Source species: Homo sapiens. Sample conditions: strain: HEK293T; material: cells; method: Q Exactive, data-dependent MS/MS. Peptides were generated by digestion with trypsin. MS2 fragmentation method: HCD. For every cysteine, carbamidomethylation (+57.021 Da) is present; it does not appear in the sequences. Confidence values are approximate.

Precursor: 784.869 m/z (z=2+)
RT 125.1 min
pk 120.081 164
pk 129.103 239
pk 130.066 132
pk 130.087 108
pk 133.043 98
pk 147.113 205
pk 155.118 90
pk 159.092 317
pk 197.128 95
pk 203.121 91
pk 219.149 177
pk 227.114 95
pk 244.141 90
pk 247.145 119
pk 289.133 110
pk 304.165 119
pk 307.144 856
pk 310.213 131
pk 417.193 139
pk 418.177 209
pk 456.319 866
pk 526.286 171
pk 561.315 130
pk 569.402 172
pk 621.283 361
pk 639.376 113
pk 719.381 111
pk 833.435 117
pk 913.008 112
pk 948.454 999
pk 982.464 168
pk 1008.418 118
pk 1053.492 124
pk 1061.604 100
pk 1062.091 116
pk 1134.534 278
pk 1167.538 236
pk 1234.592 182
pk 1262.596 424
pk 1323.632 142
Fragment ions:
  948.454 b9
  307.144 y2
  1262.596 b11
  621.283 y4
  159.092 Imm-W
  1134.534 b10
  129.103 y1-H2O
  418.177 y3-NH3
  147.113 y1
  1234.592 a11
  120.081 Imm-F
  417.193 y3-H2O
  561.315 b5
  1008.418 y8
  833.435 b8
  719.381 b7
  289.133 y2-H2O
  130.087 y1-NH3
  133.043 Imm-C(cam)
  227.114 b2-NH3
  244.141 b2
Candidate: SRGLFSANDWQCK
Assignment confidence: high
Modified residues: only the fixed ones; Molecular formula: C67H101N21O21S; Monoisotopic mass: 1567.7202 Da; Protein match: Zinc finger Ran-binding domain-containing protein 2 (ZRANB2, O95218); Residues whose order the peaks leave open: S1-R2, G3-F5, S6-A7
Another precursor seems to contribute: FVGVNASDINYSAGR (2+), giving b2 247.145, b3 304.165, y9 982.464, y10 1053.492, y11 1167.538, y13 1323.632